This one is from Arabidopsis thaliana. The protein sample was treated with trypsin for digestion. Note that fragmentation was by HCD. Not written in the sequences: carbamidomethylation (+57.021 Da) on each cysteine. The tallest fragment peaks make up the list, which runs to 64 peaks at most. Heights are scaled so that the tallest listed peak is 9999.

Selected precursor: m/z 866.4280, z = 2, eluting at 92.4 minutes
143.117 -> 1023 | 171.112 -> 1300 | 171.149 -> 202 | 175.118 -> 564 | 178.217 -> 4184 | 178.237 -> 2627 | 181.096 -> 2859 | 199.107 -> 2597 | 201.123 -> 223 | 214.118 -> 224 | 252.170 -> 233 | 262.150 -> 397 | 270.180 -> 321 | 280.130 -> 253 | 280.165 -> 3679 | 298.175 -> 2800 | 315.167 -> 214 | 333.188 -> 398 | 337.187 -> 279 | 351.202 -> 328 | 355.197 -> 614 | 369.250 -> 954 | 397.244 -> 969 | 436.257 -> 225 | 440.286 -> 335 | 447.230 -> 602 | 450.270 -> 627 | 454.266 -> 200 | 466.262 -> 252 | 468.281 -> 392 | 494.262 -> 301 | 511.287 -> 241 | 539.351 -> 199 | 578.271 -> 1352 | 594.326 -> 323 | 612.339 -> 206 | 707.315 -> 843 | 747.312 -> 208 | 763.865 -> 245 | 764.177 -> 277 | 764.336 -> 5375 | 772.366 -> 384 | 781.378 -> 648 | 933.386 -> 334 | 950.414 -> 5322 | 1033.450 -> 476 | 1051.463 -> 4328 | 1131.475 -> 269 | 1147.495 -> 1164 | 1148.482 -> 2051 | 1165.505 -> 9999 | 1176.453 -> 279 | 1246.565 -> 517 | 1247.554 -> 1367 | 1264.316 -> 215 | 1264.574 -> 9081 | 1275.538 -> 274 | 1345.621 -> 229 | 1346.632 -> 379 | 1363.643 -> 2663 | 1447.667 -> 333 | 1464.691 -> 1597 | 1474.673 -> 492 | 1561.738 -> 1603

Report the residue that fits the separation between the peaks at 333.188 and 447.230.
Measured gap 114.042 versus residue mass 114.043: a match to asparagine (N).

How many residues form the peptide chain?
Its length is 16 residues.

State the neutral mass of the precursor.
Neutral mass = 2 × (m/z − 1.00728) = 1730.841 Da.

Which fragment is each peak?
* 143.117 = a2
* 171.112 = b2
* 175.118 = y1
* 181.096 = internal PT-H2O
* 199.107 = internal PT
* 201.123 = internal TV
* 214.118 = internal VN
* 262.150 = y2
* 280.165 = internal PTV-H2O
* 298.175 = internal PTV
* 315.167 = internal VNT
* 333.188 = y3
* 351.202 = b4-H2O
* 397.244 = internal PTVV
* 440.286 = a5
* 447.230 = y4
* 450.270 = b5-H2O
* 468.281 = b5
* 511.287 = internal PTVVN
* 578.271 = y5
* 612.339 = internal PTVVNT
* 707.315 = y6
* 747.312 = y7-NH3
* 764.336 = y7
* 772.366 = y14-H2O++
* 781.378 = y14++
* 933.386 = y8-NH3
* 950.414 = y8
* 1033.450 = y9-H2O
* 1051.463 = y9
* 1147.495 = y10-H2O
* 1148.482 = y10-NH3
* 1165.505 = y10
* 1246.565 = y11-H2O
* 1247.554 = y11-NH3
* 1264.574 = y11
* 1345.621 = y12-H2O
* 1363.643 = y12
* 1447.667 = y13-NH3
* 1464.691 = y13
* 1561.738 = y14

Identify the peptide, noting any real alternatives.
GIPTVVNTWGEMNASR
Confidence in the match: almost certain
Also possible: none

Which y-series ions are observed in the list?
y1, y2, y3, y4, y5, y6, y7, y8, y9, y10, y11, y12, y13 and y14.

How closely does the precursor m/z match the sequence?
The expected m/z is 866.4278, making the error +0.3 ppm.

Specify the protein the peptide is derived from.
Transducin/WD40 repeat-like superfamily protein (At1g29320, A0A1P8AW47), residues 37 to 52 (not unique: other genes encoding it, 1).

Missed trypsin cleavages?
Zero missed sites.